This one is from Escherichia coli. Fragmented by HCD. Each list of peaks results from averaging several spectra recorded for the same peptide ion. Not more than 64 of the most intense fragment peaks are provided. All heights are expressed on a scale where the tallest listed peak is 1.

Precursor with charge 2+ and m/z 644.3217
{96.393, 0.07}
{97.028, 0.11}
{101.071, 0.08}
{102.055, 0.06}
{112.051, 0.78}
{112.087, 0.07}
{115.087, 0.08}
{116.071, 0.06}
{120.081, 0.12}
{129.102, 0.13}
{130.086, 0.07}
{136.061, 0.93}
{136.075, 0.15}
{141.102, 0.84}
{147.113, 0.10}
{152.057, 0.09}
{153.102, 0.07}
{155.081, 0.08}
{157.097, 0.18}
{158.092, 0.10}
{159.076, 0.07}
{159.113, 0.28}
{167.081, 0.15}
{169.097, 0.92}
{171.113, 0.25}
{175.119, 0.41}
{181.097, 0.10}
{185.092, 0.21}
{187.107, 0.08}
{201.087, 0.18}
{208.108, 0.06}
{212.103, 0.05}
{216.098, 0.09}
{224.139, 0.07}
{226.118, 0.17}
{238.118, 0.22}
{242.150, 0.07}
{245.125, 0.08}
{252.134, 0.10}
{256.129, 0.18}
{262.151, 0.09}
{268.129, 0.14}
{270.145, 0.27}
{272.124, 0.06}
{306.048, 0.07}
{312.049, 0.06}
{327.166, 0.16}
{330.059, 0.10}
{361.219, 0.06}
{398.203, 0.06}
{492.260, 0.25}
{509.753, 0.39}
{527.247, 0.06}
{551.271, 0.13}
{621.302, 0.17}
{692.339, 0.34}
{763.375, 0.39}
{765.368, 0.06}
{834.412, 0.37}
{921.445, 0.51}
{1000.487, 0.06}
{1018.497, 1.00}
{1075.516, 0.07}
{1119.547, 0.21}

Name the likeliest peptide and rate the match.
APTPSAAAEMVSR [confident]

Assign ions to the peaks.
102.06,imm. E
112.09,imm. R-NH3
141.10,a2
157.10,int. PS-CO
158.09,y1-NH3
159.08,int. SA
159.11,int. VS-CO
167.08,int. PS-H2O
169.10,b2
175.12,y1
185.09,int. PS
187.11,int. VS
201.09,int. AE
238.12,int. PSA-H2O
242.15,a3
245.13,y2-NH3
252.13,b3-H2O
256.13,int. PSA
262.15,y2
270.15,b3
272.12,int. AAE
327.17,int. PSAA
361.22,y3
398.20,int. PSAAA
492.26,y4
509.75,y10++
527.25,int. PSAAAE
551.27,y11-H2O++
621.30,y5
692.34,y6
763.38,y7
834.41,y8
921.45,y9
1000.49,y10-H2O
1018.50,y10
1119.55,y11

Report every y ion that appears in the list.
y1, y2, y3, y4, y5, y6, y7, y8, y9, y10 and y11.

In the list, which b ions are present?
b2 and b3.

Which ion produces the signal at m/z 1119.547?
It is y11 at m/z 1119.547: the last 11 residues (TPSAAAEMVSR), charge 1+.